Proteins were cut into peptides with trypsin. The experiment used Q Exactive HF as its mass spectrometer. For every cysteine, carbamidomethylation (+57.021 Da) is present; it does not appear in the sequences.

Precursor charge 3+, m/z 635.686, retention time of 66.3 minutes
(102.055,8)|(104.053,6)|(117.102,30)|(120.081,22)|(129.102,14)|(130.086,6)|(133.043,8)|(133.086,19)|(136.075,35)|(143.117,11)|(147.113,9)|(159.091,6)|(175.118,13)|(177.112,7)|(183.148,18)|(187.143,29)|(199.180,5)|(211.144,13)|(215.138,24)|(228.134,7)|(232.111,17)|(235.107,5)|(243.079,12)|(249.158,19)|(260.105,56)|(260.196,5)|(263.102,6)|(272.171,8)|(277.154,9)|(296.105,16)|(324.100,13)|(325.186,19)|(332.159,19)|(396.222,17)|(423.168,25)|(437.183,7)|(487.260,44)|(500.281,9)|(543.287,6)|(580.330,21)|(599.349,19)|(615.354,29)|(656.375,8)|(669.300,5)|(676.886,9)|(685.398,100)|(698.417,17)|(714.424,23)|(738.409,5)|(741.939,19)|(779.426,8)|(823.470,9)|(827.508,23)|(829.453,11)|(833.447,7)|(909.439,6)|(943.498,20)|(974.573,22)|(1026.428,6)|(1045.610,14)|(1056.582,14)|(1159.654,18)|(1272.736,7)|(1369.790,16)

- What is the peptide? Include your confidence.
  VCYLPLNAFLVKPSQR, 99%

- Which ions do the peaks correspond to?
  immonium F at 120.081 | immonium C(cam) at 133.043 | immonium Y at 136.075 | y1 at 175.118 | int. LP-28 at 183.148 | int. LP at 211.144 | int. LN at 228.134 | a2 at 232.111 | int. YL-28 at 249.158 | b2 at 260.105 | int. YL at 277.154 | int. CY-28 at 296.105 | int. CY at 324.100 | int. PLN at 325.186 | int. PLNA at 396.222 | b3 at 423.168 | int. CYL at 437.183 | y4 at 487.260 | int. PLNAF at 543.287 | y10^2 at 580.330 | y5 at 615.354 | int. PLNAFL at 656.375 | y12-17^2 at 676.886 | y12^2 at 685.398 | y6 at 714.424 | y13^2 at 741.939 | y14^2 at 823.470 | y7 at 827.508 | y8 at 974.573 | y9 at 1045.610 | y10 at 1159.654 | y11 at 1272.736 | y12 at 1369.790

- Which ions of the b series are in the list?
  b2 and b3.

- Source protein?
  FERM, ARHGEF and pleckstrin domain-containing protein 1-like (LOC116291639, A0A6P8HFU6, Actinia tenebrosa), residues 823 to 838.

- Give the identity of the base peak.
  The identity of the m/z 685.398 peak is y12^2: the last 12 residues (PLNAFLVKPSQR), charge 2+.